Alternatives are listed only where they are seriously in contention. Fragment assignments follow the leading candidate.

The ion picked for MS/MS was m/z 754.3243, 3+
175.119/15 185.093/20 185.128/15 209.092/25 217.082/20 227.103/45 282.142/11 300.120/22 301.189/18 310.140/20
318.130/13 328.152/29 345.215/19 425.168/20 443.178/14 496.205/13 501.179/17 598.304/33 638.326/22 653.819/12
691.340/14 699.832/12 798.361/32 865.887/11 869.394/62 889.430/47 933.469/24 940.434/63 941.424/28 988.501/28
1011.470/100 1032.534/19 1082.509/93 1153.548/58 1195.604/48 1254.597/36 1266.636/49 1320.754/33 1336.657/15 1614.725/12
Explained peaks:
ion	m/z
y(3)+	301.189
y(6)+	638.326
y(7)+	798.361
y(8)+	869.394
y(9)+	940.434
y(10)+	1011.470
y(11)+	1082.509
y(12)+	1153.548
y(13)+	1254.597
y(15)++	699.832
y(17)+	1614.725
b(2)-H2O+	227.103
b(3)-H2O+	328.152
b(4)-H2O+	443.178
TD internal	217.082
TTD-H2O internal	300.120
TTD internal	318.130
Suggested sequence: [Acetyl]-TTTDADTDGSTAAAAAC[Carbamidomethyl]HAEGPK, probability 0.99
Modified residues: acetylation on the N-terminus and carbamidomethylation on C17 | Theoretical neutral mass: 2259.9550 Da | Explained intensity: 55% | Bond coverage: 11 of 22 | From protein: Copper-sensing transcriptional repressor CsoR (csoR, A0ABY3Z2Q6) | Protein positions: 2-24 | Taxon: Streptomyces rimosus | Observed mass: 2259.951 Da | Order taken from the database: T1-D6, T7-D8, G9-S10, H18-E20, G21-K23

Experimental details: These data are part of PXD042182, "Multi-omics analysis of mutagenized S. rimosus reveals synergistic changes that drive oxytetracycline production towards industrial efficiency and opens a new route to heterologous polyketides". Organism: Streptomyces rimosus subsp. rimosus. Enzyme used for proteolysis: trypsin. Instrument for these spectra: Q Exactive HF. Multiply charged fragments may be listed at their singly charged m/z, since the data were charge-deconvoluted.